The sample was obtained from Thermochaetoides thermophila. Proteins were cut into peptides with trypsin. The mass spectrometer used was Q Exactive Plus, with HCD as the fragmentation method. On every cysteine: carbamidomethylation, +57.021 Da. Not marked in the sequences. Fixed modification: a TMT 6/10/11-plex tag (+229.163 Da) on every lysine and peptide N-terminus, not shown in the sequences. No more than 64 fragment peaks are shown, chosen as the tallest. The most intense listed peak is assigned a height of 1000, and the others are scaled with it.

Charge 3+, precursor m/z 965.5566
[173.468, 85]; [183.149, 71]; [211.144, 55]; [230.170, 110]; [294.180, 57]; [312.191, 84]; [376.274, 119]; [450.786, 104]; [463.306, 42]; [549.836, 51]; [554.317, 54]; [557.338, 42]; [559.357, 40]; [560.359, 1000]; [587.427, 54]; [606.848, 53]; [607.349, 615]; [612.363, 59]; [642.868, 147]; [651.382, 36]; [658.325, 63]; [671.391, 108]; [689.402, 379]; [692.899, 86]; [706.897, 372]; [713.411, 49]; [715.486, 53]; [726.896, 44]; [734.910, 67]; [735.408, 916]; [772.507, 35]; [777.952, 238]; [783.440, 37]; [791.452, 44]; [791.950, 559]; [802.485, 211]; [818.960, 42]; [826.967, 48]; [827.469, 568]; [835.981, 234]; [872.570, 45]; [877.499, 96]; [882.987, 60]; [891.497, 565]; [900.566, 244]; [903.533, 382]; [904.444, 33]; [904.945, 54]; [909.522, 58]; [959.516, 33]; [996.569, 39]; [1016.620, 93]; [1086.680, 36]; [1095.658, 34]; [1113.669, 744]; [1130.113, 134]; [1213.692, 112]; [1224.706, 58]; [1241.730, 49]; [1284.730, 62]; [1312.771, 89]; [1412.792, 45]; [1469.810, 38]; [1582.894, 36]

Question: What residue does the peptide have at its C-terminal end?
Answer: Lysine [K].

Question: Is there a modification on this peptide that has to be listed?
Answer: Nope.

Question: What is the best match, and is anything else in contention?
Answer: KQGQPTDAQGIAQPITIEPSK [99%]

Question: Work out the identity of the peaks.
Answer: y1 at 376.27 | y2 at 463.31 | y3 at 560.36 | y4 at 689.40 | y5 at 802.49 | y6 at 903.53 | y7 at 1016.62 | y8 at 1113.67 | y8++ at 557.34 | y9 at 1241.73 | y10 at 1312.77 | b1 at 587.43 | b2 at 715.49 | b3 at 772.51 | b4 at 900.57 | b4++ at 450.79 | b6++ at 549.84 | b7 at 1213.69 | b7++ at 607.35 | b8 at 1284.73 | b8++ at 642.87 | b9 at 1412.79 | b9++ at 706.90 | b10 at 1469.81 | b10++ at 735.41 | b11 at 1582.89 | b11++ at 791.95 | b12++ at 827.47 | b13++ at 891.50 | b15++ at 996.57 | y4-H2O at 671.39 | y8-H2O at 1095.66 | y9-NH3 at 1224.71 | y9-H2O++ at 612.36 | b10-NH3++ at 726.90 | b11-NH3++ at 783.44 | b12-NH3++ at 818.96 | b13-NH3++ at 882.99 | a4 at 872.57 | internal PI-CO at 183.15 | internal PI at 211.14 | internal PIT-H2O at 294.18 | internal PIT at 312.19 | internal PITIE at 554.32 | cleaved tag at 230.17

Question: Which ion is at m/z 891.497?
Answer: Peak m/z 891.497 -> b13++: the first 13 residues (KQGQPTDAQGIAQ), charge 2+.

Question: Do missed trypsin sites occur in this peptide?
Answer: n = 1; after K1.

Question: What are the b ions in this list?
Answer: b1, b2, b3, b4, b6, b7, b8, b9, b10, b11, b12, b13 and b15.